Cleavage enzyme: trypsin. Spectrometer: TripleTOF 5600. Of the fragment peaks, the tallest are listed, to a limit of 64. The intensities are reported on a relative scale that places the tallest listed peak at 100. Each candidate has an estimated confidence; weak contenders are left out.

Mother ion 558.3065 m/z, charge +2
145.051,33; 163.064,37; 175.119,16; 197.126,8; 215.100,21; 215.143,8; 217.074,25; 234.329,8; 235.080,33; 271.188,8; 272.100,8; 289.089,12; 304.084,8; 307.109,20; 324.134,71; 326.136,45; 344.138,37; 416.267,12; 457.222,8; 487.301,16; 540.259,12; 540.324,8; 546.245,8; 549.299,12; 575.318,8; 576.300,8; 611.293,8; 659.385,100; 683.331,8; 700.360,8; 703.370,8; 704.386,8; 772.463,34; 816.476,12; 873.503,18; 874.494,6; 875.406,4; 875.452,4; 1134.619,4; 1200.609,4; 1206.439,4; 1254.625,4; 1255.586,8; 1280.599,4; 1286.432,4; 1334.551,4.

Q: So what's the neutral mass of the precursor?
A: By the relation M = (m/z − 1.00728) × 2, M is 1114.598 Da.

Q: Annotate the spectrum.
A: 175.119 y1 +R, 416.267 y3 +QL, 487.301 y4 +A, 659.385 y6 +TA, 772.463 y7 +L, 215.100 b2 +(ac)-AT, 457.222 b4 +EL, 700.360 b7 +TAA, 326.136 b3-18, 540.259 b5-18, 611.293 b6-18, 549.299 parent-18^2

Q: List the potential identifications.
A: (ac)-ATELTAAQLR (prob. 0.99)

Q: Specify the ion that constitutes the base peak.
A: m/z 659.385 is due to y6, that is, the last 6 residues (TAAQLR), charge 1+.

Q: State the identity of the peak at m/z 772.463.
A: The peak at m/z 772.463 comes from y7, that is, the last 7 residues (LTAAQLR), charge 1+.

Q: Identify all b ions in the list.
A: b2, b4 and b7.